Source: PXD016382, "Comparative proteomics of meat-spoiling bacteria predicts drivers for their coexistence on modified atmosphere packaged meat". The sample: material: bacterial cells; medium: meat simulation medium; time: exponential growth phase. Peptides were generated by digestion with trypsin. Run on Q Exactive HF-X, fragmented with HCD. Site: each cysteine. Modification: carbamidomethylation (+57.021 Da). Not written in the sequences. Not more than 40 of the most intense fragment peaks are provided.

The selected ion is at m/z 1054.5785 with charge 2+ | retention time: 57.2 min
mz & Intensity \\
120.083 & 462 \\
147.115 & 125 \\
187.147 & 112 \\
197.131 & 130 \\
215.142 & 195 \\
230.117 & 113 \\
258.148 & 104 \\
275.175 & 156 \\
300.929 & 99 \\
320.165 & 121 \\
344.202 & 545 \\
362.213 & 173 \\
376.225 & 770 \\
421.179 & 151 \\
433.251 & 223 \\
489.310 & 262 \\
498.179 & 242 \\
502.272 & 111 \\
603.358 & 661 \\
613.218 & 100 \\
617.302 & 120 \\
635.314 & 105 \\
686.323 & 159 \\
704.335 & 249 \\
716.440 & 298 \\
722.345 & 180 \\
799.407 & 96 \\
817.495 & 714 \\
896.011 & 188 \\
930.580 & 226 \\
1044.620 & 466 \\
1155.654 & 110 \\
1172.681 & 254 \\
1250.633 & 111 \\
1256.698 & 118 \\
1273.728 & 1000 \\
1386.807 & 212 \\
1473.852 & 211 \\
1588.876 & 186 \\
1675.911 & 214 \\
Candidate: LTFASDSITQNITLNITQK [very high, 99%]
Explained intensity: 90%
Observed mass: 2107.142 Da
Order taken from the database: L1-T2
Annotation:
immonium F	120.083
y1	147.115
a2	187.147
b2-H2O	197.131
b2	215.142
TQ internal	230.117
y2-NH3	258.148
y2	275.175
TFA internal	320.165
b3-H2O	344.202
b3	362.213
y3	376.225
FASD internal	421.179
b4	433.251
y4	489.310
b5-H2O	502.272
y5	603.358
b6-H2O	617.302
b6	635.314
b7-H2O	704.335
y6	716.440
b7	722.345
y7	817.495
y8	930.580
y9	1044.620
y10-NH3	1155.654
y10	1172.681
y11-NH3	1256.698
y11	1273.728
y12	1386.807
y13	1473.852
y14	1588.876
y15	1675.911